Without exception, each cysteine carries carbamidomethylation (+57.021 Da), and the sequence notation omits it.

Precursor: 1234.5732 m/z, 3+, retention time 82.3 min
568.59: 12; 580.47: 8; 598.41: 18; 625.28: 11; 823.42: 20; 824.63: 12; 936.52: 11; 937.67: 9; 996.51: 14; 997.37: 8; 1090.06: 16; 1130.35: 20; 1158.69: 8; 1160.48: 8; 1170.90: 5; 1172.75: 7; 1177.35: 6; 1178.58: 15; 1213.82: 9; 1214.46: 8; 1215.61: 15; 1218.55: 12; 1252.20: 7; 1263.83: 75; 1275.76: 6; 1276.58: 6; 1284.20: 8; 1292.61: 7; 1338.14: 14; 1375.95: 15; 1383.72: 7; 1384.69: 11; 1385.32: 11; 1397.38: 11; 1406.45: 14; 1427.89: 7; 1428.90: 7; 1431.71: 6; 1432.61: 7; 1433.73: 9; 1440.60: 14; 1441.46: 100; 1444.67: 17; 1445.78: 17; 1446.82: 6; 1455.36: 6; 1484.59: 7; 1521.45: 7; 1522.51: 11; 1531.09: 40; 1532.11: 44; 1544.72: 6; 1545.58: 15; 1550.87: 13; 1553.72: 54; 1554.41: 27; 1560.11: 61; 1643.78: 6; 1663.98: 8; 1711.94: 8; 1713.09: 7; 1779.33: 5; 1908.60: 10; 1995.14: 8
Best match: TGDSGPAGPP[Oxidation]GPP[Oxidation]GPP[Oxidation]GP[Oxidation]PGPPSGGYDFSFLPQPPQEK (unlikely); else TGDSGP[Oxidation]AGPPGPP[Oxidation]GPP[Oxidation]GPP[Oxidation]GPPSGGYDFSFLPQPPQEK (unlikely)
The peaks do not settle the modification site.
Assignments, taking the likeliest candidate: y5 598.41 | y7 823.42 | y8 936.52 | y12 1432.61 | y23^2+ 1214.46 | b14 1177.35 | b17 1444.67 | b20 1711.94 | b30^2+ 1383.72 | b31^2+ 1440.60 | y5-H2O 580.47 | y30-H2O^2+ 1521.45 | b8-H2O 625.28 | b17 M+1 1445.78 | b20 M+1 1713.09

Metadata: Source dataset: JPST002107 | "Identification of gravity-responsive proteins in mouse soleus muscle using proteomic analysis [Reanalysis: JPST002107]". Organism: Mus musculus. Recorded for this sample: strain: C57BL/6J; material: soleus muscle; treatment: hypergravity. The protein sample was treated with trypsin for digestion. Which instrument? LTQ Orbitrap Elite. MS2 resolution: low (0.5 m/z tolerance).